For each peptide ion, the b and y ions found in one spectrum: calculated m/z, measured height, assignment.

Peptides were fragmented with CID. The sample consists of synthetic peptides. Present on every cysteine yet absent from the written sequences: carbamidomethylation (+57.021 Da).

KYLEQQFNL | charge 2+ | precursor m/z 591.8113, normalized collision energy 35
246.145 / 144 y2
292.166 / 28 b2
393.213 / 151 y3
395.708 / 16 b6++
405.250 / 166 b3
469.243 / 44 b7++
521.272 / 175 y4
526.264 / 1000 b8++
534.292 / 396 b4
649.330 / 175 y5
662.351 / 306 b5
778.373 / 131 y6
790.409 / 320 b6
891.457 / 56 y7
937.478 / 413 b7
1051.521 / 108 b8
1054.520 / 5 y8

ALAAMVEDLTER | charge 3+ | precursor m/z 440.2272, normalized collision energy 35
175.119 / 52 y1
185.128 / 640 b2
203.108 / 19 y3++
256.166 / 178 b3
259.650 / 24 y4++
304.162 / 62 y2
317.164 / 37 y5++
327.203 / 252 b4
381.685 / 127 y6++
405.209 / 283 y3
431.219 / 1000 y7++
458.243 / 243 b5
496.740 / 42 y8++
518.293 / 59 y4
532.258 / 89 y9++
557.312 / 131 b6
567.777 / 783 y10++
624.319 / 39 y11++
633.320 / 140 y5
686.354 / 48 b7
762.363 / 25 y6
801.381 / 89 b8
861.431 / 2 y7
914.465 / 9 b9

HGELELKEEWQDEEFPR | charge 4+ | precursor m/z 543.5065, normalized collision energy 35
162.569 / 1 b3++
175.119 / 36 y1
195.088 / 11 b2
210.124 / 36 y3++
219.111 / 1 b4++
272.172 / 271 y2
274.645 / 22 y4++
283.632 / 61 b5++
324.130 / 17 b3
339.166 / 61 y5++
340.174 / 59 b6++
355.845 / 61 b9+++
396.680 / 295 y6++
404.222 / 106 b7++
417.872 / 377 b10+++
419.240 / 840 y3
437.214 / 79 b4
460.558 / 906 b11+++
460.709 / 906 y7++
468.743 / 105 b8++
498.900 / 218 b12+++
533.264 / 551 b9++
541.914 / 1 b13+++
548.283 / 123 y4
553.749 / 19 y8++
566.257 / 270 b5
578.937 / 170 y13+++
584.929 / 271 b14+++
616.632 / 100 y14+++
618.270 / 26 y9++
626.304 / 506 b10++
633.951 / 69 b15+++
659.646 / 35 y15+++
666.302 / 34 b16+++
677.325 / 285 y5
678.653 / 122 y16+++
679.341 / 256 b6
682.791 / 114 y10++
690.333 / 1000 b11++
746.839 / 11 y11++
747.847 / 618 b12++
792.352 / 603 y6
807.436 / 7 b7
812.368 / 299 b13++
867.902 / 121 y13++
876.889 / 222 b14++
920.411 / 15 y7
924.444 / 3 y14++
936.479 / 2 b8
950.423 / 30 b15++
1065.521 / 2 b9